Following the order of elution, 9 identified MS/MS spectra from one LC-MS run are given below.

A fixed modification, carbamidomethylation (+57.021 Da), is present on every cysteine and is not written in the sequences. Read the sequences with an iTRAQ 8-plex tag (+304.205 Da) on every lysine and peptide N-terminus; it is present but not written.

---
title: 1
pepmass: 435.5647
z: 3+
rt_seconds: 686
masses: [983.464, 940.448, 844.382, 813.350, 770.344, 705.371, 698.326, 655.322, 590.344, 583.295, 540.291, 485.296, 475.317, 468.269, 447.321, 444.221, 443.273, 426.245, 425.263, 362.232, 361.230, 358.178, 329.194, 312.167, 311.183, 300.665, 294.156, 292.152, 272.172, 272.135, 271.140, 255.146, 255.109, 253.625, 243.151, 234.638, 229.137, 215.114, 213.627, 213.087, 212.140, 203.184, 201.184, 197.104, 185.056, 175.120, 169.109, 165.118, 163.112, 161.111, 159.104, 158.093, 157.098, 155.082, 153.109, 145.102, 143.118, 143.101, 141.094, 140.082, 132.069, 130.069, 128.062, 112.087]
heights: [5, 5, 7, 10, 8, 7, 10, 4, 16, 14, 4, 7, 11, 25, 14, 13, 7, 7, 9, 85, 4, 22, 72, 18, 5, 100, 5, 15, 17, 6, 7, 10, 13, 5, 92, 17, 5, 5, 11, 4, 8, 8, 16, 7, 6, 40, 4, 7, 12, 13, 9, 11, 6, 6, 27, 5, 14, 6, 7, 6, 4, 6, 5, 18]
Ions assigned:
y(5)^2+	300.67
y(4)^2+	243.15
b(1)	362.23
y(3)	329.19
y(1)	175.12
y(4)-NH3	468.27
y(6)^2+	358.18
y(3)-NH3	312.17
Imm-R-NH3	112.09
y(2)	272.17
y(4)-NH3^2+	234.64
b(3)	590.34
y(5)-NH3^2+	292.15
y(5)-NH3	583.30
a(2)	447.32
b(2)	475.32
y(1)-NH3	158.09
y(2)-NH3	255.15
y(7)-NH3	813.35
y(6)-NH3	698.33
y(4)	485.30
b(4)	705.37
internal DR	272.14
internal GP	155.08
y(3)-H2O	311.18
Call: GLDDDRGPR
Match probability: 0.99
Theoretical neutral mass: 1303.6787 Da; Intensity explained: 68%; Residues whose order the peaks leave open: none

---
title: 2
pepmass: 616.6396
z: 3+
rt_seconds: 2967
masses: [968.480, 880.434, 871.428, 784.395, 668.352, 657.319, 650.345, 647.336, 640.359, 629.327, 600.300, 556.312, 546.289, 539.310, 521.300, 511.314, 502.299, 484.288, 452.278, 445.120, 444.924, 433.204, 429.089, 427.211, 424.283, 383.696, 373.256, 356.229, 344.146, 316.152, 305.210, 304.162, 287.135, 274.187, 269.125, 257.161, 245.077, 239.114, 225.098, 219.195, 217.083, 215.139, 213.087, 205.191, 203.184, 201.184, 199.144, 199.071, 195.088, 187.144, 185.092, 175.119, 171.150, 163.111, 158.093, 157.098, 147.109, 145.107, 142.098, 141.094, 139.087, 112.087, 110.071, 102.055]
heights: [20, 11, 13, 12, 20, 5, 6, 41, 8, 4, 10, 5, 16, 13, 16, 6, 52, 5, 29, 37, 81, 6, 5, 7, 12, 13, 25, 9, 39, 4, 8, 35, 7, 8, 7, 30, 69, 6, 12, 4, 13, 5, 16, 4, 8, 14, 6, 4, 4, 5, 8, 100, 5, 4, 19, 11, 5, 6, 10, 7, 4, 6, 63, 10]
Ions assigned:
y(1)	175.12
Imm-H	110.07
y(5)	647.34
y(2)	304.16
b(1)	452.28
b(3)	668.35
y(8)	968.48
y(1)-NH3	158.09
internal PD	213.09
y(4)	546.29
b(2)-H2O	521.30
b(2)	539.31
internal SE	217.08
y(6)-H2O^2+	383.70
y(7)	871.43
internal SH	225.10
y(6)	784.40
a(1)	424.28
b(5)	880.43
internal PS-CO	157.10
Imm-E	102.06
internal PS	185.09
a(3)	640.36
cleaved tag	305.21
y(2)-NH3	287.14
y(7)-H2O^2+	427.21
internal HT	239.11
y(3)	433.20
b(3)-H2O	650.35
Imm-R-NH3	112.09
a(2)	511.31
internal TL	215.14
internal TL-CO	187.14
internal SE-H2O	199.07
y(5)-H2O	629.33
Call: FSEPDPSHTLEER
Match probability: 0.99
Theoretical neutral mass: 1846.9004 Da; Intensity explained: 55%; Residues whose order the peaks leave open: P4-D5

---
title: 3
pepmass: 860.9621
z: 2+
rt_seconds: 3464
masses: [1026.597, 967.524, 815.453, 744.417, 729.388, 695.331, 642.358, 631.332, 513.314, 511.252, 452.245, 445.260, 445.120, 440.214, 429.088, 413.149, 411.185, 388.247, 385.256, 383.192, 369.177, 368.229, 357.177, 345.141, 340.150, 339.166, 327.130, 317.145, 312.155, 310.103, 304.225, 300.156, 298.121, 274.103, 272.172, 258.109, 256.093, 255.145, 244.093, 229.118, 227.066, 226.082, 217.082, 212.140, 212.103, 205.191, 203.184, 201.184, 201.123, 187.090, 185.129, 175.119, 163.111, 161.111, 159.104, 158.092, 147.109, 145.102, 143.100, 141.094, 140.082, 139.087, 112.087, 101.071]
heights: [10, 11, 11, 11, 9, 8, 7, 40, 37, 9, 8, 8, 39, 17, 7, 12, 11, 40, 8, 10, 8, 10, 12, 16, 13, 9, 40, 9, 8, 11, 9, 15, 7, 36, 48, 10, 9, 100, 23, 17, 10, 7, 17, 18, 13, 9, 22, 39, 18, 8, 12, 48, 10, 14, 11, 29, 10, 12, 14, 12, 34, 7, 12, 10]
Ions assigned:
y(2)-NH3	255.15
y(1)	175.12
y(2)	272.17
b(3)-CH4SO	631.33
y(5)	513.31
internal SEG	274.10
y(1)-NH3	158.09
internal SEGA	345.14
internal DLA	300.16
Imm-R-NH3	112.09
internal QDL	357.18
b(5)-CH4SO	815.45
b(4)-CH4SO	744.42
y(3)-NH3	368.23
Imm-Q	101.07
y(10)	1026.60
internal EGA	258.11
internal SEG-H2O	256.09
y(7)	729.39
b(3)	695.33
b(1)	452.25
y(3)	385.26
y(6)	642.36
Call: M[+15.9949]QDLALSEGALPR
Match probability: 0.99
Theoretical neutral mass: 1719.9132 Da; Intensity explained: 45%; Residues whose order the peaks leave open: Q2-D3, L4-L6, G9-A10

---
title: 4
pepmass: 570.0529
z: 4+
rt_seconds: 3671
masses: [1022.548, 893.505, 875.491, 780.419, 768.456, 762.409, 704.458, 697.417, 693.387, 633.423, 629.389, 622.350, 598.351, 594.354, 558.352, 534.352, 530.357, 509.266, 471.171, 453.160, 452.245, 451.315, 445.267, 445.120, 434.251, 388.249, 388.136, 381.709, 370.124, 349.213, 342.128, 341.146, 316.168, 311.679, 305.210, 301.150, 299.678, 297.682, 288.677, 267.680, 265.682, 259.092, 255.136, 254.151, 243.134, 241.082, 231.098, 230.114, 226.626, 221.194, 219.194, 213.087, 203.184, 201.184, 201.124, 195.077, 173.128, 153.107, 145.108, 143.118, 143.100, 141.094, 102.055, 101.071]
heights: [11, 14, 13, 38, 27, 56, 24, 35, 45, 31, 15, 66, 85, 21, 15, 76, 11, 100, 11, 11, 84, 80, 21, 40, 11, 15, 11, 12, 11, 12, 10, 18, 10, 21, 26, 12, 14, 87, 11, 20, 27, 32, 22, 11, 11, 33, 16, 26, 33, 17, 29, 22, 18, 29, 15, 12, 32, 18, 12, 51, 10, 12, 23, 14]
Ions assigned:
b(2)	509.27
y(2)	598.35
b(1)	452.25
y(1)	451.32
y(2)-CH4SO	534.35
b(3)	622.35
b(5)-H2O	762.41
b(4)	693.39
b(5)	780.42
y(3)	697.42
y(3)-CH4SO	633.42
y(4)	768.46
cleaved tag	305.21
y(4)-CH4SO	704.46
Imm-E	102.06
a(3)	594.35
b(2)-CH4SO	445.27
y(2)-CH4SO^2+	267.68
b(4)-CH4SO	629.39
b(3)-CH4SO	558.35
Imm-Q	101.07
y(2)^2+	299.68
b(6)	893.51
b(6)-H2O	875.49
y(3)^2+	349.21
internal TQA	301.15
b(7)	1022.55
internal EEE-H2O	370.12
internal EEE	388.14
Call: M[+15.9949]GIASIEEETQAVM[+15.9949]K
Match probability: 0.99
Theoretical neutral mass: 2276.1853 Da; Intensity explained: 57%; Residues whose order the peaks leave open: E8-Q11

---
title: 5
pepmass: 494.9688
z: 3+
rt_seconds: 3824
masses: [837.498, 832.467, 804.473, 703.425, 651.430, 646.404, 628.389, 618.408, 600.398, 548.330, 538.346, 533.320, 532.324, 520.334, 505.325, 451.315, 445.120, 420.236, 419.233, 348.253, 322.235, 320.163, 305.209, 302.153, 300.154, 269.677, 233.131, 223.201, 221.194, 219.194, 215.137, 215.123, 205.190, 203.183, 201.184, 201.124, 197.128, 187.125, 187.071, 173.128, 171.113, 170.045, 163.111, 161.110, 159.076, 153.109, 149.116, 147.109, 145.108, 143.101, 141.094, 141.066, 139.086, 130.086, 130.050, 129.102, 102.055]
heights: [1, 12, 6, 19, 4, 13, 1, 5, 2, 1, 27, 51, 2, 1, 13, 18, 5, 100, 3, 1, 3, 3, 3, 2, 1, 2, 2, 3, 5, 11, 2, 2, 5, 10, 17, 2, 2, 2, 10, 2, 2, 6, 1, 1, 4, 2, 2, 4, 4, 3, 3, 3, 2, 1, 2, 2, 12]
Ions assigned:
b(1)	420.24
b(2)	533.32
y(2)	538.35
b(4)	703.43
y(1)	451.32
b(3)	646.40
a(2)	505.33
b(5)	832.47
Imm-E	102.06
internal GE	187.07
a(5)	804.47
a(3)	618.41
y(3)	651.43
internal GE-CO	159.08
cleaved tag	305.21
internal LS-CO	173.13
y(2)^2+	269.68
internal LS	201.12
internal LG	171.11
y(2)-H2O	520.33
internal LGE	300.15
y(5)	837.50
b(3)-H2O	628.39
Call: DLLGELSK
Match probability: 0.99
Theoretical neutral mass: 1481.8915 Da; Intensity explained: 72%; Residues whose order the peaks leave open: none

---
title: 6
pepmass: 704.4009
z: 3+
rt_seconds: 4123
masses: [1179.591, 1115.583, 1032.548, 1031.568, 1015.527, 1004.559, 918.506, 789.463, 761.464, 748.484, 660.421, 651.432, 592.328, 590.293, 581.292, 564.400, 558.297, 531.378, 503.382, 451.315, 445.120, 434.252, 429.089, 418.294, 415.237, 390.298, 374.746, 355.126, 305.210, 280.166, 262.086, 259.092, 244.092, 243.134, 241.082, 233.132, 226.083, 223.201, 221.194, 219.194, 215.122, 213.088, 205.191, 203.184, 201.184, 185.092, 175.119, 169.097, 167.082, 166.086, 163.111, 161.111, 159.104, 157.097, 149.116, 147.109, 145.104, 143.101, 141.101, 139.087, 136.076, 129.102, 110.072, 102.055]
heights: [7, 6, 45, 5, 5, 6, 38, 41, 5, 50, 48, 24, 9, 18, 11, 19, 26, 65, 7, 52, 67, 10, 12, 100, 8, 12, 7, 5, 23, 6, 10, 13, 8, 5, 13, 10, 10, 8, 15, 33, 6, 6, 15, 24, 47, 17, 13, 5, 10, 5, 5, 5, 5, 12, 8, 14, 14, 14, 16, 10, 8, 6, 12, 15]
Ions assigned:
b(1)	418.29
b(2)	531.38
y(1)	451.32
y(4)	748.48
b(3)	660.42
b(6)	1032.55
b(4)	789.46
b(5)	918.51
y(3)	651.43
cleaved tag	305.21
y(2)	564.40
internal PS	185.09
internal AP-CO	141.10
Imm-E	102.06
internal EE-H2O	241.08
internal EE	259.09
internal PS-CO	157.10
a(1)	390.30
internal NM[+15.9949]	262.09
internal EN-H2O	226.08
internal PS-H2O	167.08
internal EN	244.09
y(4)^2+	374.75
a(2)	503.38
b(7)	1179.59
b(7)-CH4SO	1115.58
a(6)	1004.56
a(4)	761.46
internal AP	169.10
internal IE	243.13
b(6)-NH3	1015.53
Call: LIEEENM[+15.9949]LAPSLK
Match probability: 0.99
Theoretical neutral mass: 2110.1805 Da; Intensity explained: 60%; Residues whose order the peaks leave open: L8-A9

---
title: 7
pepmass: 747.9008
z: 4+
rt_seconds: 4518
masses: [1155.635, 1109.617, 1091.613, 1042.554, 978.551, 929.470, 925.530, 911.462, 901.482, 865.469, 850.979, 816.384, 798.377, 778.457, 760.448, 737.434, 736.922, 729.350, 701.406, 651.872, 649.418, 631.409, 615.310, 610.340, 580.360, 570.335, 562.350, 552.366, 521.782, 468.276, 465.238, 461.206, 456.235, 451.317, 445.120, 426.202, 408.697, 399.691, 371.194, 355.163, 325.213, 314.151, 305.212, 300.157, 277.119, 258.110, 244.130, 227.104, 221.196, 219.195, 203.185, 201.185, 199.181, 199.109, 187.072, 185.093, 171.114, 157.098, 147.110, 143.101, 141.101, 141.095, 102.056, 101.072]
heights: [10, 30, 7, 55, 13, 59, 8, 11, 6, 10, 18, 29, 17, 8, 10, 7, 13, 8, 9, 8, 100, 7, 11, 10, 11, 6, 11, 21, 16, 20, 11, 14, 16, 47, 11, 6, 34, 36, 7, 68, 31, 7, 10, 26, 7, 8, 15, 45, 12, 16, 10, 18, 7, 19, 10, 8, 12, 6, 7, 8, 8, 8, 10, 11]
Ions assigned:
y(3)	649.42
internal PEQ	355.16
b(5)	929.47
b(6)	1042.55
y(1)	451.32
internal PE	227.10
y(3)^2+	325.21
y(7)	1109.62
b(4)	816.38
internal IGE	300.16
y(2)	552.37
b(1)	468.28
internal PT	199.11
b(4)-H2O	798.38
internal PSFE	461.21
b(6)-CH4SO	978.55
internal IG	171.11
b(2)	615.31
b(5)-H2O	911.46
Imm-Q	101.07
b(5)-CH4SO	865.47
Imm-E	102.06
internal GE	187.07
y(8)-H2O^2+	610.34
y(4)-H2O	760.45
cleaved tag	305.21
b(7)	1155.64
internal EQ	258.11
internal PS	185.09
y(4)	778.46
b(3)	729.35
y(5)	925.53
y(3)-H2O	631.41
internal FE	277.12
internal GELA	371.19
a(5)	901.48
internal PS-CO	157.10
internal APEQ	426.20
Call: YM[+15.9949]NSLLIGELAPEQPSFEPTK
Match probability: 0.99
Theoretical neutral mass: 2987.5775 Da; Intensity explained: 70%; Residues whose order the peaks leave open: G8-Q14, P15-S16

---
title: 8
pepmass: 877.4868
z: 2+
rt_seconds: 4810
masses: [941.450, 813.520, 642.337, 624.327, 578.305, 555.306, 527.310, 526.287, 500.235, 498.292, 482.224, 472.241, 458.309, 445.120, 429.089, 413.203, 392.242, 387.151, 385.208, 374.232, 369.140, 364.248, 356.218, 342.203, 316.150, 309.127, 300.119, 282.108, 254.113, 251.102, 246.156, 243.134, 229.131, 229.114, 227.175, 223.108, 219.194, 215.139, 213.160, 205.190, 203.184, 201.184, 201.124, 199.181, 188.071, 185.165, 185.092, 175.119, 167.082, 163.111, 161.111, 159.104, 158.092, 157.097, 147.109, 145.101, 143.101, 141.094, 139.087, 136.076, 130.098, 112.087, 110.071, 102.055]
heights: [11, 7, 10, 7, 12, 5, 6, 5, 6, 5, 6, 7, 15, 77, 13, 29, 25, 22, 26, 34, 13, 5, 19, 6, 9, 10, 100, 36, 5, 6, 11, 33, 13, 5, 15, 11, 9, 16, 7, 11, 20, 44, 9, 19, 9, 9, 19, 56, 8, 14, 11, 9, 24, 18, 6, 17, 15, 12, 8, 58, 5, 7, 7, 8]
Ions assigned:
internal PSD	300.12
Imm-Y	136.08
y(1)	175.12
internal PSD-H2O	282.11
internal PSDL	413.20
b(1)	392.24
y(1)-NH3	158.09
internal SPSD	387.15
internal LIE	356.22
y(4)	458.31
y(2)-NH3	229.13
b(6)	941.45
y(2)	246.16
b(3)	642.34
internal SDL	316.15
Imm-E	102.06
Imm-R-NH3	112.09
y(7)	813.52
b(3)-H2O	624.33
a(2)	527.31
y(6)-NH3^2+	342.20
internal PSDLI	526.29
b(2)	555.31
a(1)	364.25
Call: SYSPSDLIELVAR
Match probability: 0.99
Theoretical neutral mass: 1752.9565 Da; Intensity explained: 46%; Residues whose order the peaks leave open: P4-D6, L7-E9, L10-V11

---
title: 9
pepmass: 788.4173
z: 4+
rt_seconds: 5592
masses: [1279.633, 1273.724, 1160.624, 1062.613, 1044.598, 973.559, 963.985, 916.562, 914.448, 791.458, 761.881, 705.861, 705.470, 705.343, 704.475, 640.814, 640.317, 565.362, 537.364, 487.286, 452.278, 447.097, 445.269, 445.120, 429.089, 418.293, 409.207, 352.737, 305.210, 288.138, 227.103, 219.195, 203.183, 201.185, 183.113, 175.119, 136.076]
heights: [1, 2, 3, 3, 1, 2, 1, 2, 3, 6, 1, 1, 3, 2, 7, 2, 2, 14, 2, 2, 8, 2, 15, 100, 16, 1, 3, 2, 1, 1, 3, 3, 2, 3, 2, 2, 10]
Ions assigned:
b(2)	565.36
Imm-Y	136.08
b(1)	452.28
y(3)	704.48
b(4)	791.46
b(7)	1062.61
y(3) iso1	705.47
y(8)^2+ iso1	640.81
y(3)^2+	352.74
y(1)	175.12
b(6)-H2O	973.56
y(8)^2+	640.32
a(2)	537.36
cleaved tag	305.21
b(7)-H2O	1044.60
y(8)	1279.63
Call: FIPEISAYVGTFLEGCQDDPKR
Match probability: 0.90
Theoretical neutral mass: 3149.6317 Da; Intensity explained: 28%; Residues whose order the peaks leave open: P3-E4, I5-A7, Y8-E14, G15-D19, P20-K21

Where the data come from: Sample species: Rattus rattus. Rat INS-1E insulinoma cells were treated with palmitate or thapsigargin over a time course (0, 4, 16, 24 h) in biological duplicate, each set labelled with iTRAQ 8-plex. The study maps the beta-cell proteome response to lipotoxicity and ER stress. Sample details: material: INS-1E insulinoma cells; strain: INS-1E. The protein sample was treated with trypsin for digestion. How were the spectra acquired? On LTQ Orbitrap Velos, using HCD.